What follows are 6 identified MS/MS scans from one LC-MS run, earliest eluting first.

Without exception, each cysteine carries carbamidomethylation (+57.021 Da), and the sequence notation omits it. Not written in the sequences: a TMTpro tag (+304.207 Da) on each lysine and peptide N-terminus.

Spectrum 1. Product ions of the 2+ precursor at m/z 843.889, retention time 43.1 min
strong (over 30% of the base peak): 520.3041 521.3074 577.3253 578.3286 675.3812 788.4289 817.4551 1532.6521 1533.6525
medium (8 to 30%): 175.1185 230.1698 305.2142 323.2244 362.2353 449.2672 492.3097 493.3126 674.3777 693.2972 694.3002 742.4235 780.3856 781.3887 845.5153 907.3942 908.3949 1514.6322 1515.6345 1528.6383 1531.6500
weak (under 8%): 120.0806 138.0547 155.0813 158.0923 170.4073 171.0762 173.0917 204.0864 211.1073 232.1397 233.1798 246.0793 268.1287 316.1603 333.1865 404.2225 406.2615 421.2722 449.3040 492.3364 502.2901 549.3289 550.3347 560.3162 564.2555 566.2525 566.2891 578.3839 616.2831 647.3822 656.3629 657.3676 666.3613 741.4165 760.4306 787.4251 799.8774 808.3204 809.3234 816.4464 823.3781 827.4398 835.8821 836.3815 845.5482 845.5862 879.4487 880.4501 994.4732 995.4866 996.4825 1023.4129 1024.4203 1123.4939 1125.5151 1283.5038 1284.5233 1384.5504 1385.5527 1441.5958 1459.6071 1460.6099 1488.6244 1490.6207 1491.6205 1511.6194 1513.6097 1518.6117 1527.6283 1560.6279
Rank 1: TCVDVDECATGR
Confidence in the match: 0.90
Modified residues: only the fixed ones
Matched intensity: 9%
Backbone bonds with an ion: 10 of 11
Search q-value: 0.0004
Assignments:
175.12  y1
232.14  y2
333.19  y3
404.22  y4
564.26  y5
693.30  y6
808.32  y7
907.39  y8
406.26  b1
566.29  b2
780.39  b4
879.45  b5
994.47  b6
158.09  y1-NH3
316.16  y3-NH3
305.21  intact tag

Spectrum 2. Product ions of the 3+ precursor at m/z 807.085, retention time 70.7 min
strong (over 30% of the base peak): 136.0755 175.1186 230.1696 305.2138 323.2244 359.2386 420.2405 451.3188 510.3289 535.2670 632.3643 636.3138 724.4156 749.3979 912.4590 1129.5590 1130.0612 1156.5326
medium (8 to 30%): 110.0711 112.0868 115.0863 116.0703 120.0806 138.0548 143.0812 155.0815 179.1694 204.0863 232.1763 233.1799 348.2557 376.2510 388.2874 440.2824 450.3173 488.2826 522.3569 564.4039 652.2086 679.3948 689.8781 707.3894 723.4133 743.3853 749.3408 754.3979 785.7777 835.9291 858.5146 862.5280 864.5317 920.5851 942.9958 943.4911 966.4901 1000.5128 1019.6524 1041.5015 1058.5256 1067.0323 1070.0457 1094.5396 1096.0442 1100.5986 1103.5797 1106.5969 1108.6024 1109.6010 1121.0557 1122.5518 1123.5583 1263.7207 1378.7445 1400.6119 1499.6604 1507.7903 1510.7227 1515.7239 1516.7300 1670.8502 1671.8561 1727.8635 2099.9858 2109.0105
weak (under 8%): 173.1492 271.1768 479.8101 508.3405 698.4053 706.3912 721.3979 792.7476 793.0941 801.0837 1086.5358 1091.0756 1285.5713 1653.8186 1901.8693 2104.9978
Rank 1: DDTIYEDEDVKEAIR
Confidence in the match: 0.99
Modified residues: only the fixed ones
Matched intensity: 49%
Backbone bonds with an ion: 13 of 14
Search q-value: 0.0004
Assignments:
175.12  y1
359.24  y3
488.28  y4
920.59  y5
1019.65  y6
510.33  y6++
1263.72  y8
632.36  y8++
1378.74  y9
689.88  y9++
1507.79  y10
754.40  y10++
1670.85  y11
835.93  y11++
943.00  y13++
1000.51  y14++
420.24  b1
535.27  b2
636.31  b3
749.40  b4
912.46  b5
1041.50  b6
1156.53  b7
1285.57  b8
1400.61  b9
1499.66  b10
966.49  b11++
271.18  y2-NH3
1653.82  y11-NH3
801.08  p-H2O+++
112.09  immonium R-NH3
136.08  immonium Y
305.21  intact tag
943.49  y13++ isotope
1671.86  y11 isotope

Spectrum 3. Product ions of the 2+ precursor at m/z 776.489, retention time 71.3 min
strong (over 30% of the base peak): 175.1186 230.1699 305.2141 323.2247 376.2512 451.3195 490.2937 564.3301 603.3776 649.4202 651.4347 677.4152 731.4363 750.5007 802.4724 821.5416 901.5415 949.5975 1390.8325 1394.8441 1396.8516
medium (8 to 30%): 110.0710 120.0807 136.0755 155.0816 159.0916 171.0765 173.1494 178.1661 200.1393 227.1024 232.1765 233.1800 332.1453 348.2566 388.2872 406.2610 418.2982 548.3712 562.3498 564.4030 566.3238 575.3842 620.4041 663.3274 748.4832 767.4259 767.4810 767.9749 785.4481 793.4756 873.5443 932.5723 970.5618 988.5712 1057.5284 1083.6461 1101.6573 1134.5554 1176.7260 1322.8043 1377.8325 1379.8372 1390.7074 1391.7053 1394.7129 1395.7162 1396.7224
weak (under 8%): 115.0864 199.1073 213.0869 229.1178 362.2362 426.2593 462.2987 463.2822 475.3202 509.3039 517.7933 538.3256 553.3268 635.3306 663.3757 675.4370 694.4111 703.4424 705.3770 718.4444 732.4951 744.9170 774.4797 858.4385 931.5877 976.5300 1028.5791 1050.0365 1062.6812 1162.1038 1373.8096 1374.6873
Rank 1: ANIQAVSLK
Confidence in the match: 0.99
Modified residues: only the fixed ones
Matched intensity: 46%
Backbone bonds with an ion: 8 of 8
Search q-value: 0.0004
Assignments:
451.32  y1
564.40  y2
651.43  y3
750.50  y4
821.54  y5
949.60  y6
1062.68  y7
1176.73  y8
376.25  b1
490.29  b2
603.38  b3
731.44  b4
802.47  b5
901.54  b6
988.57  b7
1101.66  b8
732.50  y4-H2O
931.59  y6-H2O
932.57  y6-NH3
785.45  b5-NH3
970.56  b7-H2O
1083.65  b8-H2O
348.26  a1
462.30  a2
575.38  a3
703.44  a4
774.48  a5
873.54  a6
767.48  p-H2O++
767.97  p-NH3++
305.21  intact tag

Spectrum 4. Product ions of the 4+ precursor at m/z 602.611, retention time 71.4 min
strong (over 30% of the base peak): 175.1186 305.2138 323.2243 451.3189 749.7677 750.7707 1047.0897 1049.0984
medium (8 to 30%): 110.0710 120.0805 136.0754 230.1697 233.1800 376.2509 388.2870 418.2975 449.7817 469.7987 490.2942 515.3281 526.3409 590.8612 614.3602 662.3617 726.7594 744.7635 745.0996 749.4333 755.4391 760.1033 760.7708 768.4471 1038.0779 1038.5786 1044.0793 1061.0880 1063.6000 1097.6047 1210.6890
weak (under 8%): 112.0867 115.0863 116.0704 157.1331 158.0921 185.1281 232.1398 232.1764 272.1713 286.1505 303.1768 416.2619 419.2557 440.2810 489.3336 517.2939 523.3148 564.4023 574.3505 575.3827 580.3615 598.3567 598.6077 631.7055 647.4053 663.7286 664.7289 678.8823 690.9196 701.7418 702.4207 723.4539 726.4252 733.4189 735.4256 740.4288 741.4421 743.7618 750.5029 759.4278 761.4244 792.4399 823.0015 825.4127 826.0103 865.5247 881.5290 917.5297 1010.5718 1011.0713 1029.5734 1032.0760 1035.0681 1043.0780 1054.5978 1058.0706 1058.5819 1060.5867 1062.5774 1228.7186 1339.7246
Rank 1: NSKIEISELNRVIQR
Confidence in the match: 0.99
Modified residues: only the fixed ones
Matched intensity: 29%
Backbone bonds with an ion: 11 of 14
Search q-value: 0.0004
Assignments:
175.12  y1
303.18  y2
416.26  y3
515.33  y4
449.78  y7++
614.36  y10++
678.88  y11++
735.43  y12++
663.73  y14+++
419.26  b1
469.80  b3++
526.34  b4++
590.86  b5++
647.41  b6++
690.92  b7++
755.44  b8++
631.71  b11+++
664.73  b12+++
702.42  b13+++
158.09  y1-NH3
286.15  y2-NH3
768.45  y6-NH3
881.53  y7-NH3
1010.57  y8-NH3
1097.60  y9-NH3
1210.69  y10-NH3
1339.72  y11-NH3
726.43  y12-H2O++
598.36  p-NH3++++
112.09  immonium R-NH3
305.21  intact tag
598.61  p-NH3++++ isotope

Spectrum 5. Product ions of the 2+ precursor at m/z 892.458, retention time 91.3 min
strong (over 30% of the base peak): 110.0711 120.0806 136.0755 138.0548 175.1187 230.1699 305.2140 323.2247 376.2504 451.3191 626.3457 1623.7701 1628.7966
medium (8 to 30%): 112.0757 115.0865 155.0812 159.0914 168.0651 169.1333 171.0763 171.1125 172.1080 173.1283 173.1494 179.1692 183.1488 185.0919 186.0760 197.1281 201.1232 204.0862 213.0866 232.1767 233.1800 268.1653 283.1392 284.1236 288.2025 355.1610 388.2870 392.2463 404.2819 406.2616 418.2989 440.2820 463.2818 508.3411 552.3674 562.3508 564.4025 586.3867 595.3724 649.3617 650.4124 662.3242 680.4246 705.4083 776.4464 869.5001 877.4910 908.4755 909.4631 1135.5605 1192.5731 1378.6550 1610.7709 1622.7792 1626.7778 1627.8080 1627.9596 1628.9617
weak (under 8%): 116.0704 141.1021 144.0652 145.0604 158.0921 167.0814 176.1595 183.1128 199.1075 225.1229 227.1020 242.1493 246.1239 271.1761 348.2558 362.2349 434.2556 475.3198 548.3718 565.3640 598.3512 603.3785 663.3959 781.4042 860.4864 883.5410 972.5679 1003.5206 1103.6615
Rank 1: TWGPEQVCSFLR
Confidence in the match: 0.99
Modified residues: only the fixed ones
Matched intensity: 22%
Backbone bonds with an ion: 7 of 11
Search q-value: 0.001
Assignments:
175.12  y1
288.20  y2
781.40  y6
909.46  y7
1135.56  y9
1192.57  y10
1378.66  y11
406.26  b1
649.36  b3
1003.52  b6
158.09  y1-NH3
271.18  y2-NH3
120.08  immonium F
159.09  immonium W
305.21  intact tag

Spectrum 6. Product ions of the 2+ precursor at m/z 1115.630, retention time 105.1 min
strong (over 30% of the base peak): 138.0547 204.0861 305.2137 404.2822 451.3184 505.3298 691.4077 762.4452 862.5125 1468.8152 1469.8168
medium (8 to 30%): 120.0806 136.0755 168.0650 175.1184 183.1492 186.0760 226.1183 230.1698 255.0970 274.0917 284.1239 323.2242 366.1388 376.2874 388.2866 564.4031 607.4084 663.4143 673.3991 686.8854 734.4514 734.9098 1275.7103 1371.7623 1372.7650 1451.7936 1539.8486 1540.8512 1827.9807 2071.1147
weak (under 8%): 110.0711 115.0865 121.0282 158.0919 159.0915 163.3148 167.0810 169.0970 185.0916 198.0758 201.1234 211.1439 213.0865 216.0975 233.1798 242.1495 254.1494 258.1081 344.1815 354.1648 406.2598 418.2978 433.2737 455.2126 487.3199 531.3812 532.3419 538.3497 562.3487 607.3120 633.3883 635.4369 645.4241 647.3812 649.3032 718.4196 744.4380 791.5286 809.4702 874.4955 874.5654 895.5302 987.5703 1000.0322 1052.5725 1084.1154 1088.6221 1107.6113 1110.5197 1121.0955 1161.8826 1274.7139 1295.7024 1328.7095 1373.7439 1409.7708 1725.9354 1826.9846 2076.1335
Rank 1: VTWAPPPSIDLTNFLVR
Confidence in the match: 0.99
Modified residues: only the fixed ones
Matched intensity: 41%
Backbone bonds with an ion: 8 of 16
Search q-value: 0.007
Assignments:
175.12  y1
862.51  y7
1274.71  y11
1371.76  y12
1468.82  y13
734.91  y13++
1539.85  y14
1725.94  y15
1826.98  y16
404.28  b1
505.33  b2
691.41  b3
762.45  b4
158.09  y1-NH3
1451.79  y13-NH3
487.32  b2-H2O
673.40  b3-H2O
744.44  b4-H2O
376.29  a1
663.41  a3
734.45  a4
607.31  PPPSID internal
120.08  immonium F
159.09  immonium W
305.21  intact tag
1540.85  y14 isotope

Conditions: The sample analysed here came from Homo sapiens. Digestion was done with trypsin. Spectra were acquired by HCD fragmentation; the instrument was Orbitrap Exploris 480.